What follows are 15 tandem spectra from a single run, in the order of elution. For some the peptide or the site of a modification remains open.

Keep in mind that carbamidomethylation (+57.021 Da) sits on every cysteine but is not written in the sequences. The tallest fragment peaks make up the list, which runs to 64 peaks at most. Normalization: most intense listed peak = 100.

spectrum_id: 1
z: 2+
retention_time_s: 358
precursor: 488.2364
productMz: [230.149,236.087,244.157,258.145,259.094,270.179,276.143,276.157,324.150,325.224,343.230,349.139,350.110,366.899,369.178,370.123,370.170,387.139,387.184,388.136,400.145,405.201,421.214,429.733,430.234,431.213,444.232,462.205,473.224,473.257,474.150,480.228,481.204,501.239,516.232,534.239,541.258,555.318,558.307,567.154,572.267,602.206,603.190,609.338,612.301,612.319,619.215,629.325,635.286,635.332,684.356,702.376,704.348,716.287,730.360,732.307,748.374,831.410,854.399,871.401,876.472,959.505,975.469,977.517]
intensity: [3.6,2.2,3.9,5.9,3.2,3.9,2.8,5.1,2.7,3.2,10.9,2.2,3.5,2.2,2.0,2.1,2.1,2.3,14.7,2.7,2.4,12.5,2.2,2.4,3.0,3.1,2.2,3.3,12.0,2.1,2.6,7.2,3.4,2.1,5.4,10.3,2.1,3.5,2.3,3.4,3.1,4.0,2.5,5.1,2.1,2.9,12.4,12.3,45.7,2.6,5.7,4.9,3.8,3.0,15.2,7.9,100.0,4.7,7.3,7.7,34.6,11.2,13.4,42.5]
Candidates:
  NHDHDLPK 0.90
Protein: Large ribosomal subunit protein uL4 (rplD, Q57CQ9)
Position in protein: 95-102
Neutral mass: 974.458 Da
Assigned peaks: 350.110 is b3-NH3 | 431.213 is y7++ | 602.206 is b5-NH3 | 609.338 is y5 | 619.215 is b5 | 732.307 is b6 | 975.469 is precursor

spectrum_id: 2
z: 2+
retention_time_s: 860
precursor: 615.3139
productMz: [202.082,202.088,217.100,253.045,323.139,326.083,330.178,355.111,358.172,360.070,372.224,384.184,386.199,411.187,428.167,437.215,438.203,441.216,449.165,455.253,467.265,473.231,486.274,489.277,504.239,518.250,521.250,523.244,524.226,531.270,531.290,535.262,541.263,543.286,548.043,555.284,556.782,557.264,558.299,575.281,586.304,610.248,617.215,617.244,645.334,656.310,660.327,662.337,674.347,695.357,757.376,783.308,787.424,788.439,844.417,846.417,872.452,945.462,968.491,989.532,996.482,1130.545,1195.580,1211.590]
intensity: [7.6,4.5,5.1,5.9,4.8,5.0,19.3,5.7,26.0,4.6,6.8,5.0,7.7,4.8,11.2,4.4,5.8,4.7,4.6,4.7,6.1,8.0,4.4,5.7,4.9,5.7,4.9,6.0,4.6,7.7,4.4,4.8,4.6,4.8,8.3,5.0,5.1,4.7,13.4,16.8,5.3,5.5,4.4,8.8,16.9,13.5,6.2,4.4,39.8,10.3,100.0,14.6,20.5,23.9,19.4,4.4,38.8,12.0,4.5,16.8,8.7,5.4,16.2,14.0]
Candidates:
  VANTSPDLQER 0.99
Protein: Abasic site processing protein (BruAb1_0690, Q57E69)
Position in protein: 218-228
Neutral mass: 1228.613 Da
Assigned peaks: 386.199 is b4 | 473.231 is b5 | 521.250 is y9-H2O++ | 557.264 is y10-NH3++ | 660.327 is y5 | 757.376 is y6 | 844.417 is y7 | 945.462 is y8 | 1130.545 is y10

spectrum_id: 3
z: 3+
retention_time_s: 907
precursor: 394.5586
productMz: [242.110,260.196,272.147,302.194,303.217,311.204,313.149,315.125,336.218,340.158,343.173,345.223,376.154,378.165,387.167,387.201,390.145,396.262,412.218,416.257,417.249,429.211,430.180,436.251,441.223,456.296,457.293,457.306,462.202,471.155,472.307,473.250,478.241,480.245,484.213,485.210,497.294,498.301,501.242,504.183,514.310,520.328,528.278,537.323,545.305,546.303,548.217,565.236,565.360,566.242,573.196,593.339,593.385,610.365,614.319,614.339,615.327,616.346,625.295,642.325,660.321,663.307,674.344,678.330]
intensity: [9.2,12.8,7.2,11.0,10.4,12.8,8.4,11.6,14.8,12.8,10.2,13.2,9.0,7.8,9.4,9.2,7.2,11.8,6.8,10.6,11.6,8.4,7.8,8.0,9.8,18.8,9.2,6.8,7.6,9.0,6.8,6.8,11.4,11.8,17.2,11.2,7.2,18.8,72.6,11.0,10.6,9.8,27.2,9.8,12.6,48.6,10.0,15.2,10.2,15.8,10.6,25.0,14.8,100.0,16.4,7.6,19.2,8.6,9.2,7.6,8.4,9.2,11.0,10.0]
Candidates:
  TIGDGKPGPIAR 0.90
Protein: Probable branched-chain-amino-acid aminotransferase (BruAb2_0299, Q579F2)
Position in protein: 267-278
Neutral mass: 1180.654 Da
Assigned peaks: 412.218 is b9++ | 456.296 is y4 | 593.339 is y6-NH3 | 610.365 is y6

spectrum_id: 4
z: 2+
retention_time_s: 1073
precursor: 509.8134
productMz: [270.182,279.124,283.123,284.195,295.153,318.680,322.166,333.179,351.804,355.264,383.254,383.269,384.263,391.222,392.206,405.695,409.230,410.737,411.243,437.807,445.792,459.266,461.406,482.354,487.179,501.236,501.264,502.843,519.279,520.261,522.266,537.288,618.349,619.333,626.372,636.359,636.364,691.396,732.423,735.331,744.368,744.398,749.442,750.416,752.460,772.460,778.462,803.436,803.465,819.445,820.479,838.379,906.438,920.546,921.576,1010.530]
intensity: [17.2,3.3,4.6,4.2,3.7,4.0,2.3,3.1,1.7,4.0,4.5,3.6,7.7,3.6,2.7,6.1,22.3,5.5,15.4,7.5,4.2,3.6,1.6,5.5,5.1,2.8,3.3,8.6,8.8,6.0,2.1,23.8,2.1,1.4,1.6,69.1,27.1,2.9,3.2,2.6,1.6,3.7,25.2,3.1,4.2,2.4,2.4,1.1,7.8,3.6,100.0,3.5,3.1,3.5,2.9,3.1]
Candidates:
  VVAIVQPHR 0.99
Protein: UDP-N-acetylmuramate--L-alanine ligase (murC, Q57C79)
Position in protein: 361-369
Neutral mass: 1017.612 Da
Assigned peaks: 270.182 is b3 | 284.195 is internal VAI | 295.153 is y2-NH3 | 318.680 is y5++ | 383.269 is b4 | 391.222 is y3-H2O | 392.206 is y3-NH3 | 409.230 is y3 | 410.737 is y7++ | 519.279 is y4-H2O | 520.261 is y4-NH3 | 537.288 is y4 | 619.333 is y5-NH3 | 636.359 is y5 | 732.423 is y6-NH3 | 749.442 is y6 | 803.465 is y7-NH3 | 820.479 is y7

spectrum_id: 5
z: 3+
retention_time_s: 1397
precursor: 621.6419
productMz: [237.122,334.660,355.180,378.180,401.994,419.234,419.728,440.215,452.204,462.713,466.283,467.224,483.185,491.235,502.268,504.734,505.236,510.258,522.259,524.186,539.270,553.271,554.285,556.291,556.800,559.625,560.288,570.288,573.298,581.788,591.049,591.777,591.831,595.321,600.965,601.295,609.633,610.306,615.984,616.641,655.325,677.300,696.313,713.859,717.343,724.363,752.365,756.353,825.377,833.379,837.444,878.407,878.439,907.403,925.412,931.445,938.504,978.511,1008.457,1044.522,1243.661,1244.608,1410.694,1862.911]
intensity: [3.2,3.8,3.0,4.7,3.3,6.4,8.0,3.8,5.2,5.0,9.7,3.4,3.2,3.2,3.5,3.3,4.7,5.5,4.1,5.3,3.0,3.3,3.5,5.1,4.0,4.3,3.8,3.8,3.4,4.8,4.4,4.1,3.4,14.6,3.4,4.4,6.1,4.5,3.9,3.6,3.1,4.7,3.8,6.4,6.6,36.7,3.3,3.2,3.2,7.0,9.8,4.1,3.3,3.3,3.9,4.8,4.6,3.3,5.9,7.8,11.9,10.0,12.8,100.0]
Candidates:
  GELHCVGATTLEEYRK 0.90
Protein: Chaperone protein ClpB (clpB, Q57B27)
Position in protein: 307-322
Neutral mass: 1861.904 Da
Assigned peaks: 419.234 is y6++ | 466.283 is y3 | 504.734 is b10-H2O++ | 559.625 is y14+++ | 570.288 is b11++ | 595.321 is y4 | 696.313 is b6 | 713.859 is y12++ | 724.363 is y5 | 837.444 is y6 | 907.403 is b9-H2O | 925.412 is b9 | 938.504 is y7 | 1008.457 is b10-H2O | 1862.911 is precursor

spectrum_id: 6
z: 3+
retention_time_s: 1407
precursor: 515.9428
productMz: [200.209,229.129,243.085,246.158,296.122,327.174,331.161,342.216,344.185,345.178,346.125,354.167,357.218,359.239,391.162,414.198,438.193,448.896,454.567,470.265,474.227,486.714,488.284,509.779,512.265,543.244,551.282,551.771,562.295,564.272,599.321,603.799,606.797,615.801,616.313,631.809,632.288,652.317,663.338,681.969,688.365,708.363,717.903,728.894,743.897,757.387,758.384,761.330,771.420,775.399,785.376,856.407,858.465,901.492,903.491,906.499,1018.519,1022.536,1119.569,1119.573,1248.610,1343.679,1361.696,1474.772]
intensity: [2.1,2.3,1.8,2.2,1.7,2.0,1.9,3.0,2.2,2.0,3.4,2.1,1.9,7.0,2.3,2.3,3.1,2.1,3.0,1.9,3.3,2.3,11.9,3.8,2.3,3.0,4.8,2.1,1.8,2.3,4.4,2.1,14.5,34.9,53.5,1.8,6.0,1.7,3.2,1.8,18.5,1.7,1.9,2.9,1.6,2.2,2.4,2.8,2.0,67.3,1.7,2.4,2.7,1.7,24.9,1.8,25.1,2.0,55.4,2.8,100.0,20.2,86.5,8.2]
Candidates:
  ALIETDKSAEEIAR 0.99
Protein: ATP-dependent protease subunit HslV (hslV, Q57AH8)
Position in protein: 146-159
Neutral mass: 1544.807 Da
Assigned peaks: 229.129 is y2-NH3 | 246.158 is y2 | 331.161 is internal DKS | 342.216 is y3-NH3 | 344.185 is internal IET | 345.178 is internal TDK | 346.125 is internal ETD | 359.239 is y3 | 454.567 is y12+++ | 488.284 is y4 | 551.282 is y10-H2O++ | 551.771 is y10-NH3++ | 599.321 is y5-H2O | 615.801 is y11-H2O++ | 688.365 is y6 | 728.894 is y13-H2O++ | 757.387 is y7-H2O | 771.420 is b7 | 775.399 is y7 | 858.465 is b8 | 903.491 is y8 | 1018.519 is y9 | 1119.569 is y10 | 1248.610 is y11 | 1343.679 is y12-H2O | 1361.696 is y12 | 1474.772 is y13

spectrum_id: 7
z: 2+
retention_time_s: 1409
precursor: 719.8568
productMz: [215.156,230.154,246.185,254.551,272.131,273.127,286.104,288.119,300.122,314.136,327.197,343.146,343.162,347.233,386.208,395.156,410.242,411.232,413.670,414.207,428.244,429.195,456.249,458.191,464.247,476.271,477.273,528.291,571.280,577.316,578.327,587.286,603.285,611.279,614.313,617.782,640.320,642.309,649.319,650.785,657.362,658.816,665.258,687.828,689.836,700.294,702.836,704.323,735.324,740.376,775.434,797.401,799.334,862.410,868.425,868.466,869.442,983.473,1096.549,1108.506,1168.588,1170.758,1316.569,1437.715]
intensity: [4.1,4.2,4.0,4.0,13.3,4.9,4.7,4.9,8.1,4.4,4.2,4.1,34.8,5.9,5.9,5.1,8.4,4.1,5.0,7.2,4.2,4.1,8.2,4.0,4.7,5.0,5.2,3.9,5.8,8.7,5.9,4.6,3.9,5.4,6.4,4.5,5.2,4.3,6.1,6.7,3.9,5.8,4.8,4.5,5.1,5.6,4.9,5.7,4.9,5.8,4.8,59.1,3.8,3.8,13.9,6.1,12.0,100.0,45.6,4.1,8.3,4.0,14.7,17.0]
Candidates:
  AAEAIDAGYTETVK 0.99
Protein: PNPLA domain-containing protein (BruAb1_1082, Q57D59)
Position in protein: 289-302
Neutral mass: 1437.699 Da
Assigned peaks: 246.185 is y2 | 343.162 is b4 | 347.233 is y3 | 429.195 is internal EAID | 456.249 is b5 | 476.271 is y4 | 571.280 is b6 | 577.316 is y5 | 614.313 is a7 | 642.309 is b7 | 740.376 is y6 | 797.401 is y7 | 862.410 is b9 | 868.425 is y8 | 983.473 is y9 | 1096.549 is y10

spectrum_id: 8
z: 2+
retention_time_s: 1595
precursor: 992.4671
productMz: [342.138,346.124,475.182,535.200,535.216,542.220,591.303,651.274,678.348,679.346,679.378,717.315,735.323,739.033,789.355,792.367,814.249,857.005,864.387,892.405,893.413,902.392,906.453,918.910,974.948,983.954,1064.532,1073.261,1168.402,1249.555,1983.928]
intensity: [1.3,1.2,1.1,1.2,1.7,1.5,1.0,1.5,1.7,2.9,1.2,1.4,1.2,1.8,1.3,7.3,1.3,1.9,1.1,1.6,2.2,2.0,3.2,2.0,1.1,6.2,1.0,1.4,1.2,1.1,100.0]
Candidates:
  LSGAGSDFGQSAIDSGSVNSK 0.90
Protein: ABC transporter, permease protein (BruAb1_0008, Q57G03)
Position in protein: 53-73
Neutral mass: 1982.920 Da
Assigned peaks: 591.303 is y6 | 678.348 is y7 | 717.315 is b8-H2O | 735.323 is b8 | 792.367 is b9 | 892.405 is y19++ | 902.392 is b10-H2O | 906.453 is y9 | 983.954 is precursor-NH3++ | 1064.532 is y11 | 1983.928 is precursor

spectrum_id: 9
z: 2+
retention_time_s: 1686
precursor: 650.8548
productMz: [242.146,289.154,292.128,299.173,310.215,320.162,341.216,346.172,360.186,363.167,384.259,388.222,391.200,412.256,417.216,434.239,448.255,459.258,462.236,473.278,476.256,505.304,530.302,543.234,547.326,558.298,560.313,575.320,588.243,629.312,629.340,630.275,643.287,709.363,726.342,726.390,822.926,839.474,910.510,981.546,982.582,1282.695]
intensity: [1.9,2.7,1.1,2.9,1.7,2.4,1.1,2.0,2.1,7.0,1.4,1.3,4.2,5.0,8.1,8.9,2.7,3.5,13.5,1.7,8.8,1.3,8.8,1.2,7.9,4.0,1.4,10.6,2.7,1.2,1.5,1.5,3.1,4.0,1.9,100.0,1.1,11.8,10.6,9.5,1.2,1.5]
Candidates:
  YGVAAIPAGPTGAR 0.90
Protein: Putative binding protein BruAb2_0484 (BruAb2_0484, Q578M8)
Position in protein: 279-292
Neutral mass: 1299.695 Da
Assigned peaks: 299.173 is internal GVAA | 320.162 is b3 | 391.200 is b4 | 434.239 is a5 | 462.236 is b5 | 547.326 is a6 | 558.298 is y6 | 560.313 is y13-H2O++ | 575.320 is b6 | 629.340 is y7 | 709.363 is y8-NH3 | 726.390 is y8 | 839.474 is y9 | 910.510 is y10 | 981.546 is y11

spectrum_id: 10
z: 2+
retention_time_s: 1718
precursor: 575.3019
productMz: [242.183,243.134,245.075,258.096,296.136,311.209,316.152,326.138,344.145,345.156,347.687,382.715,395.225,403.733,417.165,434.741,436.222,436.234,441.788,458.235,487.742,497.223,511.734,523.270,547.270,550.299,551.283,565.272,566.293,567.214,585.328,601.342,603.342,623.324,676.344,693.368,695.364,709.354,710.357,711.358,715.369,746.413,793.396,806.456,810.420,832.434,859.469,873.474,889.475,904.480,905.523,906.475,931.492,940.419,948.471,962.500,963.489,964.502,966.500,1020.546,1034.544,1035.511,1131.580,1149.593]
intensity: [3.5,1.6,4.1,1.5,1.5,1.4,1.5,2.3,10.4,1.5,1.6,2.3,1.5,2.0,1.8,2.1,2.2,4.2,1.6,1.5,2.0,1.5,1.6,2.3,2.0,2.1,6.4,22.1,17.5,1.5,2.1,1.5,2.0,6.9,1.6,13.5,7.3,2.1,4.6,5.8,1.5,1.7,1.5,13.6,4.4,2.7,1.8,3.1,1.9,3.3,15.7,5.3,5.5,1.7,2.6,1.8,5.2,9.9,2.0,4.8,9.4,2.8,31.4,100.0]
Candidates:
  EDVLKEFGGR 0.99
Protein: Tryptophan--tRNA ligase (trpS, Q57FN2)
Position in protein: 311-320
Neutral mass: 1148.589 Da
Assigned peaks: 245.075 is b2 | 316.152 is a3 | 326.138 is b3-H2O | 344.145 is b3 | 403.733 is y7++ | 436.234 is y4 | 547.270 is y5-H2O | 565.272 is y5 | 566.293 is precursor-H2O++ | 585.328 is b5 | 676.344 is y6-NH3 | 693.368 is y6 | 806.456 is y7 | 905.523 is y8 | 1020.546 is y9 | 1149.593 is precursor

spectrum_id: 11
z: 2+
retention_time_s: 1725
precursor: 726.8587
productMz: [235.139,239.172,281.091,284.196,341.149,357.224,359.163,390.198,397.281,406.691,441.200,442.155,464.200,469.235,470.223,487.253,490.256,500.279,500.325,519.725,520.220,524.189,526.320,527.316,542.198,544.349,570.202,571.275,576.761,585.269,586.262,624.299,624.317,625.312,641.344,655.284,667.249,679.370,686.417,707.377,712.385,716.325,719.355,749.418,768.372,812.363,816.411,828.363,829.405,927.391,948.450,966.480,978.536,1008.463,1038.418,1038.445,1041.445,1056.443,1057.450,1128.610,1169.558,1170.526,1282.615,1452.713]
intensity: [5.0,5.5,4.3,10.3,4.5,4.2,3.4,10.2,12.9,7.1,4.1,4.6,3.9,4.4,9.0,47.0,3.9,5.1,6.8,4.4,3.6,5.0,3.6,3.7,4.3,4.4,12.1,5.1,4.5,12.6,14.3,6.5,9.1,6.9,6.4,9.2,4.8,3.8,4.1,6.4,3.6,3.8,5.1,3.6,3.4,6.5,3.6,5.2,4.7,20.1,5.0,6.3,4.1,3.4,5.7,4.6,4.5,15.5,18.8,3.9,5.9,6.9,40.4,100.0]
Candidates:
  GLLLEDGMHPNEK 0.99
Protein: Lipase/acylhydrolase domain protein (BruAb1_0083, Q57FT4)
Position in protein: 201-213
Neutral mass: 1451.703 Da
Assigned peaks: 284.196 is b3 | 390.198 is y3 | 397.281 is b4 | 406.691 is y7++ | 464.200 is y8++ | 469.235 is y4-H2O | 470.223 is y4-NH3 | 487.253 is y4 | 519.725 is y9-H2O++ | 520.220 is y9-NH3++ | 526.320 is b5 | 576.761 is y10-NH3++ | 585.269 is y10++ | 624.317 is y5 | 641.344 is b6 | 812.363 is y7 | 829.405 is b8 | 927.391 is y8 | 948.450 is b9-H2O | 966.480 is b9 | 1038.418 is y9-H2O | 1056.443 is y9 | 1057.450 is y9 isotope | 1282.615 is y11 | 1452.713 is precursor

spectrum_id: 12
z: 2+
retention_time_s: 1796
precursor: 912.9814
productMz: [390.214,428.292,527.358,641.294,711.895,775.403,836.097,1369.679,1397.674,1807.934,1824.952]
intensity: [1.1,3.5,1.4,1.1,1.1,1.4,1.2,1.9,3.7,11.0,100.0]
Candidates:
  QLYTGATERDYVPLAK 0.60
Neutral mass: 1823.948 Da
Assigned peaks: 428.292 is y4 | 527.358 is y5 | 641.294 is b11-NH3++ | 1369.679 is a12 | 1397.674 is b12 | 1824.952 is precursor

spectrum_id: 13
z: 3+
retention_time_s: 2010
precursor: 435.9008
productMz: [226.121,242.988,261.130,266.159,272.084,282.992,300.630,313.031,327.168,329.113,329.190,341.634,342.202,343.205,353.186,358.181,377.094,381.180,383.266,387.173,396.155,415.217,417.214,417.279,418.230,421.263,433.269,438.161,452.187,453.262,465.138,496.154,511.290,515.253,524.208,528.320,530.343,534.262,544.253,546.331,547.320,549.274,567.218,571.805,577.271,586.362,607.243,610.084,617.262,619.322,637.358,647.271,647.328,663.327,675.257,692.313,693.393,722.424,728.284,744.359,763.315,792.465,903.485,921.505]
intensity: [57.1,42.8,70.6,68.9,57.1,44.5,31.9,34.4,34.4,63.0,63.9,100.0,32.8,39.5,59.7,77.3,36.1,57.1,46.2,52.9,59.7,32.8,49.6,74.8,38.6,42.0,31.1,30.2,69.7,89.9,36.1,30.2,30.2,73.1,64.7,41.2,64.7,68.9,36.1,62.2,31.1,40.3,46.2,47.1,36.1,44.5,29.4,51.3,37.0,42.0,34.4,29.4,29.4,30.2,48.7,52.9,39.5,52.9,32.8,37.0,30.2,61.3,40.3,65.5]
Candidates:
  TWPEVFEAAKK 0.90
Protein: sn-glycerol-3-phosphate-binding periplasmic protein UgpB (ugpB, Q578E6)
Position in protein: 170-180
Neutral mass: 1304.681 Da
Assigned peaks: 417.279 is y4 | 528.320 is y5-H2O | 546.331 is y5 | 693.393 is y6 | 792.465 is y7 | 903.485 is y8-H2O | 921.505 is y8

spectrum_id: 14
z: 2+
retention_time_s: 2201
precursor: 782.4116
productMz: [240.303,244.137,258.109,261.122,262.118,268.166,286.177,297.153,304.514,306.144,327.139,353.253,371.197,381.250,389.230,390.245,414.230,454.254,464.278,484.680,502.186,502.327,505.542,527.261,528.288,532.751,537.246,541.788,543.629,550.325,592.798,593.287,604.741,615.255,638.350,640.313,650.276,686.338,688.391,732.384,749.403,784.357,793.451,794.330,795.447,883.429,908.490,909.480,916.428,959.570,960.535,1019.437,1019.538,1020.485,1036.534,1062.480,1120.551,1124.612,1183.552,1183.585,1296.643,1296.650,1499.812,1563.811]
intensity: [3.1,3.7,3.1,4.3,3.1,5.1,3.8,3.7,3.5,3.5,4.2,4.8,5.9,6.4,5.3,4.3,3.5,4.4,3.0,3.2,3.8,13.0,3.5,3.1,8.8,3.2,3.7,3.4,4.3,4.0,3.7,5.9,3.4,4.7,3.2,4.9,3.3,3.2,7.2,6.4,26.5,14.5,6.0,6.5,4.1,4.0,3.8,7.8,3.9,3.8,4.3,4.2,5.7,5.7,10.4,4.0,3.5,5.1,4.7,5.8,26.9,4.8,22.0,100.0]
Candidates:
  GPILM(+15.99)QDYQLIEK 0.99
Protein: Catalase (katA, P0A327)
Position in protein: 28-40
Neutral mass: 1562.809 Da
Assigned peaks: 268.166 is b3 | 353.253 is a4 | 381.250 is b4 | 502.327 is y4 | 528.288 is b5 | 640.313 is y10-NH3++ | 793.451 is y6 | 908.490 is y7 | 916.428 is b8-H2O | 1036.534 is y8 | 1062.480 is b9 | 1183.552 is y9 | 1296.650 is y10 | 1563.811 is precursor
Further peaks fit a co-eluting peptide: AGEIDEVVLVGGM(+15.99)TR [z=2] - 258.109 is b3 | 371.197 is b4 | 537.246 is y5 | 749.403 is y7

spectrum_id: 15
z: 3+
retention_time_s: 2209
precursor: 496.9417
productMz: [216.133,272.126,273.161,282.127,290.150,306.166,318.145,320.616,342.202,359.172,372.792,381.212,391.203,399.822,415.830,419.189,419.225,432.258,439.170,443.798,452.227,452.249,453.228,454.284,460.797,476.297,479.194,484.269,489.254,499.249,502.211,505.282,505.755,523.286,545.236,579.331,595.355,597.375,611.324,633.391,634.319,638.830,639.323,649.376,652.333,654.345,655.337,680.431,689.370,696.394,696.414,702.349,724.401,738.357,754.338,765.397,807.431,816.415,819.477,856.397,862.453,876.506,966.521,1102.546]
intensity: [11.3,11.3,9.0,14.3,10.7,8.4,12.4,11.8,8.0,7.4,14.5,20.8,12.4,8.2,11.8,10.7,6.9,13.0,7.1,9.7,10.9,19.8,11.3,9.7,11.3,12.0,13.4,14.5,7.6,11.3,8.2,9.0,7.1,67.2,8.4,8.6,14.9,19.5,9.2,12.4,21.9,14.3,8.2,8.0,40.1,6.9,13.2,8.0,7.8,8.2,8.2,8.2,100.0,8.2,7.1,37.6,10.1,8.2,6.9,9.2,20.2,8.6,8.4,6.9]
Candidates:
  LVRPEELEAAFSK 0.99
Protein: Ubiquinone biosynthesis O-methyltransferase (ubiG, Q2YLN5)
Position in protein: 198-210
Neutral mass: 1487.803 Da
Assigned peaks: 216.133 is y2-H2O | 272.126 is internal EAA | 290.150 is internal AAF | 381.212 is y3 | 419.189 is internal EAAF | 452.249 is y4 | 505.282 is y5-H2O | 523.286 is y5 | 595.355 is b5 | 634.319 is y6-H2O | 638.830 is y11++ | 652.333 is y6 | 724.401 is b6 | 819.477 is b7-H2O | 966.521 is b8 | 1102.546 is y10-H2O

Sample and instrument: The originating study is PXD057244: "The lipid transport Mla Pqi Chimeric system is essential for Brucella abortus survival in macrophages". The biological source of the sample is Brucella abortus. The study characterises Mpc, a lipid transport complex with homology to the Mla and Pqi systems, in Brucella abortus, looking at its roles in envelope stress tolerance, macrophage survival and outer membrane vesicle lipid composition. This proteomics dataset is a Strep-tag pull-down of MpcA from a strain carrying chromosomal MpcA-StrepTag, used to identify its interaction partners. Experimental condition: material: cell lysate; extract: Strep-tag affinity pull-down of MpcA (MagStrep XT beads). Proteolysis was carried out with trypsin. The data come from timsTOF Pro.